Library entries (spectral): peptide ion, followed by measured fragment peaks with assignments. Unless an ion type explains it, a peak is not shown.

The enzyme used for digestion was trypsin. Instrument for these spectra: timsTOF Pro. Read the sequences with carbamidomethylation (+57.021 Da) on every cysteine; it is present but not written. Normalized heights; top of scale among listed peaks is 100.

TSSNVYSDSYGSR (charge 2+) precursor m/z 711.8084
319.169	4 y3+
372.149	6 b4-H2O+
390.160	7 b4+
461.231	3 a5+
471.220	3 b5-H2O+
472.205	4 b5-NH3+
482.236	2 y4+
489.226	18 b5+
517.228	2 y9++
569.266	21 y5+
609.255	2 y11-NH3++
635.262	2 b6-NH3+
652.293	2 b6+
684.292	11 y6+
702.792	4 p-H2O++
753.306	3 y7-H2O+
771.323	51 y7+
836.329	3 b8-H2O+
916.371	4 y8-H2O+
934.385	100 y8+
1033.454	25 y9+
1147.505	3 y10+
1234.526	5 y11+
Match probability: 0.99

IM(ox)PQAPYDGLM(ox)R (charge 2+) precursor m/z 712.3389
297.155	2 int(PQA)
373.153	2 int(M(ox)PQ)
434.200	4 y7++
492.259	7 y4+
557.272	4 b5+
607.280	4 y5+
647.293	2 y11-NH3++
655.790	3 y11++
680.338	5 p-CH4SO++
770.349	2 y6+
803.404	6 y7-CH4SO+
804.405	6 y7-CH4SO+ 13C
867.400	30 y7+
874.438	4 y8-CH4SO+
938.437	10 y8+
1066.489	2 y9+
1099.554	13 y10-CH4SO+
1146.505	4 y10-NH3+
1163.545	100 y10+
Match probability: 0.99

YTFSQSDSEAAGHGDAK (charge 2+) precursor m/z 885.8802
265.113	2 b2+
390.197	3 y4+
412.187	2 b3+
499.218	2 b4+
527.252	2 y5+
584.275	6 y6+
627.274	2 b5+
655.314	5 y7+
714.318	2 b6+
726.346	5 y8+
745.321	1 y15-NH3++
753.828	9 y15++
795.347	1 y16-H2O++
812.821	1 b16++
813.328	2 b16++ 13C
829.328	2 b7+
855.395	3 y9+
942.428	3 y10+
1057.447	3 y11+
1144.487	8 y12+
1359.579	8 y14+
1506.645	18 y15+
1770.751	100 p+
Match probability: 0.99

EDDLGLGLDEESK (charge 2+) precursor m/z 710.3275
234.141	3 y2+
286.138	3 int(DLG)
342.090	22 b3-H2O+
360.101	13 b3+
363.190	2 y3+
374.116	2 int(DEE)
401.162	2 int(DDLG)
415.181	3 int(GLDE)
455.175	10 b4-H2O+
474.219	4 y4-H2O+
492.228	11 y4+
502.214	5 a5+
512.198	10 b5-H2O+
530.205	12 b5+
607.256	19 y5+
615.293	6 a6+
625.281	7 b6-H2O+
643.290	6 b6+
682.299	5 b7-H2O+
720.336	7 y6+
759.352	3 y7-H2O+
777.360	100 y7+
872.430	3 y8-H2O+
890.443	35 y8+
929.462	5 y9-H2O+
947.465	76 y9+
1060.545	10 y10+
1175.585	9 y11+
1290.608	4 y12+
Match probability: 0.99

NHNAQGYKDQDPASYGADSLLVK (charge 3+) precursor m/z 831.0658
437.187	1 b4+
565.247	1 b5+
610.828	5 y12++
611.331	5 y12++ 13C
636.272	7 b11++
720.312	2 b13++
763.830	2 b14++
785.328	2 b7+
802.466	5 y8+
836.371	1 b15-H2O++
965.527	3 y9+
1052.562	2 y10+
1220.650	4 y12+
1271.527	2 b11+
1706.851	2 y16+
2054.986	2 y19+
2126.050	2 y20+
2132.931	2 b20+
2223.047	1 y21-NH3+
2240.076	9 y21+
2246.005	1 b21+
2377.140	3 y22+
2491.180	100 p+
Match probability: 0.99